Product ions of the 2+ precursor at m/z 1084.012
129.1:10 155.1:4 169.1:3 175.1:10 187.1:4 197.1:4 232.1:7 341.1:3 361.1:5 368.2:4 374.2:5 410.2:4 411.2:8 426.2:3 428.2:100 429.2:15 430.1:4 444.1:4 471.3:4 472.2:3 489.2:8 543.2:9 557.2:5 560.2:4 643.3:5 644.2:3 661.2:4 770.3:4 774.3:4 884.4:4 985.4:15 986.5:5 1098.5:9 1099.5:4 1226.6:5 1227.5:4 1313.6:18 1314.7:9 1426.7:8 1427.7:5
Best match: KACADATLS(ph)QITNNIDPVGR
Confidence: more likely than not
Other contenders: KACADAT(ph)LSQITNNIDPVGR - less likely
Source protein: Guanine nucleotide-binding protein G(I)/G(S)/G(T) subunit beta-1 (Gnb1, P62874) | Residues: 23-42
Peaks accounted for for the first candidate:
175.1 y1
232.1 y2
374.2 b4
410.2 y4-H2O
411.2 y4-NH3
428.2 y4
429.2 y4 isotope
471.3 b5-H2O
489.2 b5
543.2 y5 or b6-NH3
560.2 b6
643.3 b7-H2O
661.2 b7
770.3 y7
774.3 b8
884.4 y8
985.4 y9
986.5 y9 isotope
1098.5 y10
1099.5 y10 isotope
1226.6 y11
1227.5 y11 isotope

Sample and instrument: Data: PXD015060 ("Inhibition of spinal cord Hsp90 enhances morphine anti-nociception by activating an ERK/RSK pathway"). In terms of species, the sample is from Mus musculus. The sample: material: spinal cord lysate; extract: SDS-PAGE gel slice, in-gel trypsin digest. Data acquired on Orbitrap Fusion Lumos. Fragments were measured at unit resolution, so match them within 0.5 m/z.